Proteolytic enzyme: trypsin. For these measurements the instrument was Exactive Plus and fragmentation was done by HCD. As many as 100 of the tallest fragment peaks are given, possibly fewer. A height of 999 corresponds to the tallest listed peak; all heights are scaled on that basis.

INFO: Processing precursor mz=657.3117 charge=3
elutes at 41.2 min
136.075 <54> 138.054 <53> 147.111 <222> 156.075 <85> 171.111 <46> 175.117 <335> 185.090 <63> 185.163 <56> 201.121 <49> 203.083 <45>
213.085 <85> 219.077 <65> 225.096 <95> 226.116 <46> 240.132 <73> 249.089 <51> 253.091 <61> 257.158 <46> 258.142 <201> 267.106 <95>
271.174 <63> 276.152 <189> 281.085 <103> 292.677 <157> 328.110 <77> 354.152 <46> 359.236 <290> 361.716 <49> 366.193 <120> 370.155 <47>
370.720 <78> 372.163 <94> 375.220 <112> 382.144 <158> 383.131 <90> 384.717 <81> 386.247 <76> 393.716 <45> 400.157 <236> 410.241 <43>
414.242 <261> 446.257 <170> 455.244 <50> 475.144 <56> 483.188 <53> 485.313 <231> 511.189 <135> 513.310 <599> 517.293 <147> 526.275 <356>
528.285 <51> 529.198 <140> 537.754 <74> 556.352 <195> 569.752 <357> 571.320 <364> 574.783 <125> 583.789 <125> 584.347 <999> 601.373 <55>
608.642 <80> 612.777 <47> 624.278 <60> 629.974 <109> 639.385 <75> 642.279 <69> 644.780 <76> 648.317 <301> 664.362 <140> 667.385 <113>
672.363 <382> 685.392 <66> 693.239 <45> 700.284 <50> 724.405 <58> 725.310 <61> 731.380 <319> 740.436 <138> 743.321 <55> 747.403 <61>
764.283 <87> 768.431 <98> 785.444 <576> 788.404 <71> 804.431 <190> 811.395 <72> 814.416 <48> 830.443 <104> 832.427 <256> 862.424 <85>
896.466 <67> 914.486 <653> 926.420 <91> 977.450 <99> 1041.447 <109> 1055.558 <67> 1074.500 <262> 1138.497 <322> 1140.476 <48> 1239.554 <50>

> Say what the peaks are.
y1 +K 147.111 | y2 +E 276.152 | y3 +V 375.220 | y4 +A 446.257 | y5 +A 517.293 | y6 +F 664.362 | y7 +M[+15.9949] 811.395 | y8 +D 926.420 | y9 +D 1041.447 | y10 +P 1138.497 | y10++ 569.752 | y11 +T 1239.554 | b4 414.242 | b5 +V 513.310 | b5++ 257.158 | b6 +A 584.347 | b6++ 292.677 | b7 +M[+15.9949] 731.380 | b7++ 366.193 | b8 +T 832.427 | y2-H2O 258.142 | y8-CH4SO 862.424 | y9-CH4SO 977.450 | y10-CH4SO 1074.500 | y10-CH4SO++ 537.754 | b7-CH4SO 667.385 | b8-CH4SO 768.431 | b8-H2O 814.416 | b12-H2O++ 644.780 | a4 386.247 | a5 485.313 | a6 556.352 | a8 804.431 | PDD internal 328.110 | PDDM[+15.9949] internal 475.144

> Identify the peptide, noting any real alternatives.
RGSIVAM[+15.9949]TPDDM[+15.9949]FAAVEK
Chance of being right: 0.90

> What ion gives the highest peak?
At m/z 584.347 the ion is b6, which denotes the first 6 residues (RGSIVA), charge 1+.